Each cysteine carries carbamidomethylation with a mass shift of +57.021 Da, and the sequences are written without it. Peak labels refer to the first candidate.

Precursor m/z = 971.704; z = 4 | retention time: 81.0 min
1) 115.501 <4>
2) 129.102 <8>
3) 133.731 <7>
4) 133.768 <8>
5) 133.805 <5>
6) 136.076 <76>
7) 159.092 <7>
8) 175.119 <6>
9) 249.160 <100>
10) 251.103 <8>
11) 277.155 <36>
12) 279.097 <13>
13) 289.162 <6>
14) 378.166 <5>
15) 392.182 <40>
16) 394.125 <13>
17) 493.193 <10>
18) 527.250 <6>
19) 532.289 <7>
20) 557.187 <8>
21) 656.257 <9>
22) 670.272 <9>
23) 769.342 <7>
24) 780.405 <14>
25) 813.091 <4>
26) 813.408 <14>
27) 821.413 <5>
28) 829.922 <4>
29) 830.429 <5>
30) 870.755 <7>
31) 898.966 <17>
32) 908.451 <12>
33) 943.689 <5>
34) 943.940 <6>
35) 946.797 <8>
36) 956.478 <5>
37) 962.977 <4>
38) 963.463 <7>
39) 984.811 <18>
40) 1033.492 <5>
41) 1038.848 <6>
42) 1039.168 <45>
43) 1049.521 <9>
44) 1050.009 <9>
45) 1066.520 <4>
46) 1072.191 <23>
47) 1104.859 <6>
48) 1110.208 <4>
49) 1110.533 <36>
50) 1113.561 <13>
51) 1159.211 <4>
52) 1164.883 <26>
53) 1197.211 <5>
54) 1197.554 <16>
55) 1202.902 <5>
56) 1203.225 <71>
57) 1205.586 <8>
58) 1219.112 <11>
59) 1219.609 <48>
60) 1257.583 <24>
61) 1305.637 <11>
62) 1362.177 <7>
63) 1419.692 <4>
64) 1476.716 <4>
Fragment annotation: 175.119: y1; 532.289: y4; 780.405: y6; 1066.520: y9; 830.429: y15(2+); 898.966: y16(2+); 956.478: y17(2+); 1049.521: y19(2+); 1113.561: y20(2+); 1219.609: y22(2+); 813.408: y22(3+); 1305.637: y24(2+); 870.755: y24(3+); 1362.177: y25(2+); 908.451: y25(3+); 1419.692: y26(2+); 946.797: y26(3+); 1476.716: y27(2+); 984.811: y27(3+); 1039.168: y28(3+); 1072.191: y29(3+); 1110.533: y30(3+); 1164.883: y31(3+); 1203.225: y32(3+); 1257.583: y33(3+); 277.155: b2; 392.182: b3; 670.272: b5; 769.342: b6; 249.160: a2; 251.103: int YD-CO; 279.097: int YD; 378.166: int YDV; 394.125: int DYD; 493.193: int DYDV; 527.250: int PDKGE; 136.076: imm Y
Peptide matches:
- IYDYDVYNDLGDPDKGEN[+0.9840]HARPVLGGNDTFPYPR, high
Molecular formula: C173H247N45O58 | Explained intensity: 81% | Bond coverage: 20 of 33 | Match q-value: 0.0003 | Measured neutral mass: 3882.787 Da | Order not fixed by the main ion series: G11-D12, P13-D14, G16-E17, A20-G25, G26-D28, T29-F30, P31-P33

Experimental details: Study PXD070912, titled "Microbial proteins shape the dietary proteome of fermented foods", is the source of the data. Sample conditions: material: tempeh; extract: SDS lysate, S-Trap tryptic peptides. Proteins were cut into peptides with trypsin. Peptides were fragmented with HCD and the spectra were recorded on Orbitrap Exploris 480.